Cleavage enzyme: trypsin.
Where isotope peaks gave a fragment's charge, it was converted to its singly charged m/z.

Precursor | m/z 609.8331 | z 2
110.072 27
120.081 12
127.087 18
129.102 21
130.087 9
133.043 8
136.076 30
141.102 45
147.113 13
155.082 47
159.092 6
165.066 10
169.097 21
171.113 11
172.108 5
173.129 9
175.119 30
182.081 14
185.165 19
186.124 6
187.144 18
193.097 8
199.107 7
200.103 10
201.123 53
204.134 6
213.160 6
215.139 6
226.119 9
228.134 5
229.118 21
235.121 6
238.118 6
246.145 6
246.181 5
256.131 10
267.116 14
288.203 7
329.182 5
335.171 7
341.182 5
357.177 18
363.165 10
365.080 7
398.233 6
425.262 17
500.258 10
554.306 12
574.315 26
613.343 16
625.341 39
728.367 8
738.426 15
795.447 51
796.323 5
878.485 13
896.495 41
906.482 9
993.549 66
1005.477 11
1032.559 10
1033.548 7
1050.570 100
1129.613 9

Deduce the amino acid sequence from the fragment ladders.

The neutral mass of the precursor (m/z 609.8331, 2+) is 1217.652 Da.

From the C-terminus, the y series, with water plus one proton (19.018) as its origin:
y1 175.119: +156.101 = R
y2 288.203: +113.084 = L/I
y3 425.262: +137.059 = H
y4 554.306: +129.044 = E
y5 625.341: +71.035 = A
y6 738.426: +113.085 = L/I
y7 795.447: +57.021 = G
y8 896.495: +101.048 = T
y9 993.549: +97.054 = P
y10 1050.570: +57.021 = G
How far from the last y ion to MH+? 168.09 = a mass that would fit A + P

Reading the b ions from the N-terminus, with a proton (1.007) as the start:
b2 169.097: +168.090 = a mass that would fit A + P
b3 226.119: +57.022 = G

So far the sequence reads [gap 168.090]GPTGLAEHLR, with masses in place of the unread parts. I and L are not distinguished.

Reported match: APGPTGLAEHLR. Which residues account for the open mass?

AP weighs 168.090, for the gap of 168.090.
The peptide's calculated mass is 1217.652 Da.

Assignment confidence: 99%
Annotation:
H immonium: 110.072
int PG-CO: 127.087
a2: 141.102
int PG: 155.082
b2: 169.097
int GL: 171.113
y1: 175.119
int PT: 199.107
b3: 226.119
int GPT-H2O: 238.118
int GPT: 256.131
y2: 288.203
y3: 425.262
y4: 554.306
y11^2+: 574.315
y5: 625.341
y6: 738.426
y7: 795.447
y8-H2O: 878.485
y8: 896.495
y9: 993.549
y10-H2O: 1032.559
y10-NH3: 1033.548
y10: 1050.570
y11-H2O: 1129.613